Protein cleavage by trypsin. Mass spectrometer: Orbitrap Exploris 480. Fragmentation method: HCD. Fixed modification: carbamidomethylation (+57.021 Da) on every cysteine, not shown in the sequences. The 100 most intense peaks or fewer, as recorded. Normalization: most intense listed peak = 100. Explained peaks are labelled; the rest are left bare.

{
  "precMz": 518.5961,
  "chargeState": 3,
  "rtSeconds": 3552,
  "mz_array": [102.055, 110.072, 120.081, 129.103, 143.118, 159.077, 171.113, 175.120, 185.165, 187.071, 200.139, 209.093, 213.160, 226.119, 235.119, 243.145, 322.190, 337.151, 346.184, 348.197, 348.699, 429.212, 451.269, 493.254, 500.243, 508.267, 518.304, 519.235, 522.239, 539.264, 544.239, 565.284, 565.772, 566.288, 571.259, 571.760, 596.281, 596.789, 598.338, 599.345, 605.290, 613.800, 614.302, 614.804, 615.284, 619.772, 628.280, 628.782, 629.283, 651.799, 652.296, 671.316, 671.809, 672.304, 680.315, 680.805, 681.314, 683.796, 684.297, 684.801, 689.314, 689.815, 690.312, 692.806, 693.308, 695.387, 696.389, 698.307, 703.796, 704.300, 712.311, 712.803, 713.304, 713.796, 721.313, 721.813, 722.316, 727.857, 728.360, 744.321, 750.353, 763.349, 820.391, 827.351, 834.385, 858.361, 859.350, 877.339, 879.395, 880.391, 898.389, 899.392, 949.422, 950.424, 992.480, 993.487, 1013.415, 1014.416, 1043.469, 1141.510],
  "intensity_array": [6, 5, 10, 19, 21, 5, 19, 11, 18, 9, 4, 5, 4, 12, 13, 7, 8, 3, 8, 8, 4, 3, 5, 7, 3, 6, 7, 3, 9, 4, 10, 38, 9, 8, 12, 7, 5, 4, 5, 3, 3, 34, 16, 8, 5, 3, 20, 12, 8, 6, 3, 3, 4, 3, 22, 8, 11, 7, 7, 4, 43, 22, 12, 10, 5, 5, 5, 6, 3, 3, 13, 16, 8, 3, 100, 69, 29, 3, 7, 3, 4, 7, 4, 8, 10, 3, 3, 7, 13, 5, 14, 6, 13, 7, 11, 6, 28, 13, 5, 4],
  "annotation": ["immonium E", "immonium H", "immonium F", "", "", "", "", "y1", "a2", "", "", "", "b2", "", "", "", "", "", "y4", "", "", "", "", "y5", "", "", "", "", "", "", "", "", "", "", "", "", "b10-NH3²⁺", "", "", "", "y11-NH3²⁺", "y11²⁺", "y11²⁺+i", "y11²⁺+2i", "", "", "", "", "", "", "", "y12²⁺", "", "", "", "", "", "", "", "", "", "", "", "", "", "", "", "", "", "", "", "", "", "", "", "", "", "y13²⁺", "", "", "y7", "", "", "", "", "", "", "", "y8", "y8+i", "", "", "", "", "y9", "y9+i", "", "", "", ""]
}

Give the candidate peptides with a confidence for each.
VLDPHIEEQFGGGR
Estimated confidence: almost certain, 99%
Probably mixed in: IGENKDAM[Oxidation]DGWFR (3+), giving b2 171.113, y2 322.190, y3 508.267, y5 680.315, b7 728.360, y6 827.351, y7 898.389, y8 1013.415, y9 1141.510